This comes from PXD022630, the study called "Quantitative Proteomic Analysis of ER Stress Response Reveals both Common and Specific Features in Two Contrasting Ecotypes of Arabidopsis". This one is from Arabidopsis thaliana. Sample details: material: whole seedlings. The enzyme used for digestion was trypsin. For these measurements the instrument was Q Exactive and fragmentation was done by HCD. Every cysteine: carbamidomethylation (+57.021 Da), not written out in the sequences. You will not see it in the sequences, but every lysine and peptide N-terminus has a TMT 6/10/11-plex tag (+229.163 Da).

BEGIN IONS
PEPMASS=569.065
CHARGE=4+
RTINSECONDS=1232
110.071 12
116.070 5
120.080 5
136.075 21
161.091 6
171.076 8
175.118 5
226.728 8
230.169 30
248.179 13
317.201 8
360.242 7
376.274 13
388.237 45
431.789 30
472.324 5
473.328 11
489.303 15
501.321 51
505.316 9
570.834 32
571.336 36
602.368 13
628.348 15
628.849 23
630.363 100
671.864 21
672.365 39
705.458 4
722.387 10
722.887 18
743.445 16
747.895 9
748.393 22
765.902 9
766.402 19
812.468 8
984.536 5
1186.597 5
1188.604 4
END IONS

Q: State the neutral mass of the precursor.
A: In daltons, 2272.231, from (m/z − 1.00728) × 4.

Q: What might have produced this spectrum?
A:
* SAIELSTSDYDKEK	0.99

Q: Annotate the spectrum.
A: 136.075 = imm Y, 230.169 = cleaved tag, 317.201 = b1, 360.242 = a2, 376.274 = y1, 388.237 = b2, 431.789 = y3^2+, 473.328 = a3, 489.303 = y4^2+, 501.321 = b3, 505.316 = y2, 570.834 = y5^2+, 571.336 = y5^2+ iso1, 602.368 = a4, 628.348 = y6^2+, 628.849 = y6^2+ iso1, 630.363 = b4, 671.864 = y7^2+, 722.387 = y8^2+, 743.445 = b5, 765.902 = y9^2+, 812.468 = b6-H2O

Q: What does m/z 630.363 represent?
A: m/z 630.363 is assigned as b4, that is, the first 4 residues (SAIE), charge 1+.

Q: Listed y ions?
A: y1, y2, y3, y4, y5, y6, y7, y8 and y9.

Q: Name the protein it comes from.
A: Chaperonin CPN60, mitochondrial (CPN60, P29197), residues 381 to 394; number of other genes with the same peptide: 1.